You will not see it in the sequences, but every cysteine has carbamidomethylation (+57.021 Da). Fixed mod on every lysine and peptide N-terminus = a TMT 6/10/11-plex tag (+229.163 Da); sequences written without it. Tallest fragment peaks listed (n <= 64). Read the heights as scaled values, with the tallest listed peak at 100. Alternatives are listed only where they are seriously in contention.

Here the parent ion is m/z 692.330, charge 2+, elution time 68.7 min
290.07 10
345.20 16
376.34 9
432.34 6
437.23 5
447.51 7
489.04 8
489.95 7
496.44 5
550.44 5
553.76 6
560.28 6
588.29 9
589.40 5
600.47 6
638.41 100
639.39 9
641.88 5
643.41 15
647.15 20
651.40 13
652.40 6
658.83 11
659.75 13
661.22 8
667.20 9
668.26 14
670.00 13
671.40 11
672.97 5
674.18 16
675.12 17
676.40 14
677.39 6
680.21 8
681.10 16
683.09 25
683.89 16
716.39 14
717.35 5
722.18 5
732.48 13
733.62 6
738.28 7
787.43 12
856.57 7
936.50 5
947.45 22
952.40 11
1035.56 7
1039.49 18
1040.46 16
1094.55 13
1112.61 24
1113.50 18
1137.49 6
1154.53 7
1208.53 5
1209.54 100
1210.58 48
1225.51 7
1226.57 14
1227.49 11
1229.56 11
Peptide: DSGVQACFN(deam)R, 0.99
Modified residues: deamidation on N9 | Elemental formula: C54[13C]4H91N16[15N]O20S | Calculated monoisotopic mass: 1382.6452 Da | Intensity explained: 35% | Cleavages seen: 8 of 9 | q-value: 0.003 | Source protein: Guanine nucleotide-binding protein G(i) subunit alpha-1 (GNAI1, P63096) | Protein's organism: Homo sapiens | Observed mass: 1382.645 Da
What each peak is: y2 290.07 | b1 345.20 | b2 432.34 | y3 437.23 | a4 560.28 | b4 588.29 | y5 668.26 | b5 716.39 | b5 13C 717.35 | b6 787.43 | b7 947.45 | y8 952.40 | y9 1039.49 | b8 1094.55 | b9 1209.54 | b9 13C 1210.58

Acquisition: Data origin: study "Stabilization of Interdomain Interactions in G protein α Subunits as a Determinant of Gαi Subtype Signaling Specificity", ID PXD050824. The sample derives from Homo sapiens. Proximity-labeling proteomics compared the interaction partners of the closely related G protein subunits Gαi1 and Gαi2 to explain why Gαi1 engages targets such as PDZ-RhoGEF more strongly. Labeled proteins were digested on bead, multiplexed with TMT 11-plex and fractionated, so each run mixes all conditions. Enzyme used for proteolysis: trypsin. These are CID spectra acquired on Orbitrap Fusion. Low-resolution MS/MS; allow 0.5 m/z on fragment masses.